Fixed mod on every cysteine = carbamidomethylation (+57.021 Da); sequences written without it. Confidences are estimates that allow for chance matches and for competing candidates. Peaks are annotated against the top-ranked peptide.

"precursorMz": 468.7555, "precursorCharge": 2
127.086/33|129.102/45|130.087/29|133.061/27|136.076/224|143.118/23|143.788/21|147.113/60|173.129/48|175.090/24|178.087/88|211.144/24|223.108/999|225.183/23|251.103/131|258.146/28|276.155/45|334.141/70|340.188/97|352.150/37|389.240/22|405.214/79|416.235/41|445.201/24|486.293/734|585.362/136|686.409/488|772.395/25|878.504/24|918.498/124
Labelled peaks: {"147.113": "y1", "276.155": "y2", "389.240": "y3", "486.293": "y4", "585.362": "y5", "686.409": "y6", "251.103": "b2", "352.150": "b3", "129.102": "y1-H2O", "130.087": "y1-NH3", "258.146": "y2-H2O", "416.235": "y7-H2O(2+)", "334.141": "b3-H2O", "772.395": "b7-H2O", "223.108": "a2", "211.144": "internal PL", "340.188": "internal PLE", "136.076": "Imm-Y"}
What it could be: {"SYTVPLEK": "99%"}
Modified residues: none
Formula: C43H69N9O14
Bonds covered: 6 of 7
Protein's organism: Homo sapiens
Precursor neutral mass: 935.496 Da
Termini: one end was not made by the enzyme

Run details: Sample organism: Homo sapiens. Recorded for this sample: strain: HEK293T; material: cell lysate immunoprecipitate; genotype: overexpression of tagged ZMYND8, ubiquitin and SPOP. For digestion, trypsin was used. Mass spectrometer used: LTQ Orbitrap Elite. Fragment peaks have been charge-reduced to 1+ wherever their charge could be determined.